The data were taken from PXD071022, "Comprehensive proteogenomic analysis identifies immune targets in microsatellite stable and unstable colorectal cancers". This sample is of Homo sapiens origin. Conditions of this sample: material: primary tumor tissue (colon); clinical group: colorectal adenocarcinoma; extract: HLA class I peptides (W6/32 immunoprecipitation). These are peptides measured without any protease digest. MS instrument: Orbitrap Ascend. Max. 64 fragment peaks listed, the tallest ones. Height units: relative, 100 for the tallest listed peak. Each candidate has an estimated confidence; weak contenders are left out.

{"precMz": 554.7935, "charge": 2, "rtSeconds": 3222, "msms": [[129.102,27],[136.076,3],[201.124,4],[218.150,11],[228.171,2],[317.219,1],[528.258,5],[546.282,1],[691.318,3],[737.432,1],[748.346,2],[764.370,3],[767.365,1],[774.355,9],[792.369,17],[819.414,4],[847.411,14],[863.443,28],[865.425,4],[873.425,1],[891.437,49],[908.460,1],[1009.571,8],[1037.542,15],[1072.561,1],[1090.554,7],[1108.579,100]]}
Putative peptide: (pyro)-QPYRYTVKA [99%]
Modified residues: cyclisation to pyroglutamate on the N-terminus; Theoretical neutral mass: 1107.5713 Da; Intensity explained: 73%; Backbone bonds with an ion: 5 of 8; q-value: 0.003; Protein: Integrin beta-4 (ITGB4, P16144); Neutral mass: 1107.572 Da; Order not fixed by the main ion series: Q1-Y3, K8-A9
Peak identities: 136.076: immonium Y, 201.124: y2-NH3, 218.150: y2, 317.219: y3, 528.258: b4, 546.282: parent-NH3++, 691.318: b5, 737.432: y6, 764.370: a6, 774.355: b6-H2O, 792.369: b6, 863.443: a7, 873.425: b7-H2O, 891.437: b7, 1108.579: parent